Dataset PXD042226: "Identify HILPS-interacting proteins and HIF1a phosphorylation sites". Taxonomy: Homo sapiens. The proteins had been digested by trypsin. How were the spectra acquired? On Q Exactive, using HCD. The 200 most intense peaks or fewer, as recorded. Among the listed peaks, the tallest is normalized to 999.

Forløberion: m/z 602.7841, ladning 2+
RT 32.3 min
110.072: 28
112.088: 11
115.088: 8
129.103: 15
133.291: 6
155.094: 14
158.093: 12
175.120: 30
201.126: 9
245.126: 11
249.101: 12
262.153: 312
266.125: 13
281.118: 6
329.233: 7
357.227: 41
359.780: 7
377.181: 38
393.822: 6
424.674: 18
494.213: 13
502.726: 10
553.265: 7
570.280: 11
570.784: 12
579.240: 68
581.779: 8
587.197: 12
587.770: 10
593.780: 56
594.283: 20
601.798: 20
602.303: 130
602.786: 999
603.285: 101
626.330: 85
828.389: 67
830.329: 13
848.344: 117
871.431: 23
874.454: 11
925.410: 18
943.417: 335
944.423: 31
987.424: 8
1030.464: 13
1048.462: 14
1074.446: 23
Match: ISRPGDSDDSR [99%]
PTMs: none
Matched intensity: 87%
Cleavages seen: 6 of 10
Protein match: Heterogeneous nuclear ribonucleoprotein L (HNRNPL, P14866)
Species: Homo sapiens
Measured neutral mass: 1203.554 Da
Order not shown by the fragments: I1-S2, P4-D6, S7-D8
Annotated peaks: 112.088 is Imm-R-17 | 158.093 is y(1)-17 | 175.120 is y(1) | 201.126 is b(2) | 245.126 is y(2)-17 | 262.153 is y(2) | 281.118 is y(5)-18^2 | 329.233 is a(3) | 357.227 is b(3) | 377.181 is y(3) | 424.674 is y(8)^2 | 494.213 is y(9)-17^2 | 502.726 is y(9)^2 | 579.240 is y(5) | 587.197 is PGDSDD internal | 593.780 is p-18^2 | 594.283 is p-18^2 iso1 | 602.786 is p^2 | 603.285 is p^2 iso1 | 626.330 is b(6) | 828.389 is b(8) | 830.329 is y(8)-18 | 848.344 is y(8) | 925.410 is b(9)-18 | 943.417 is b(9) | 944.423 is b(9) iso1 | 987.424 is y(9)-17 | 1074.446 is y(10)-17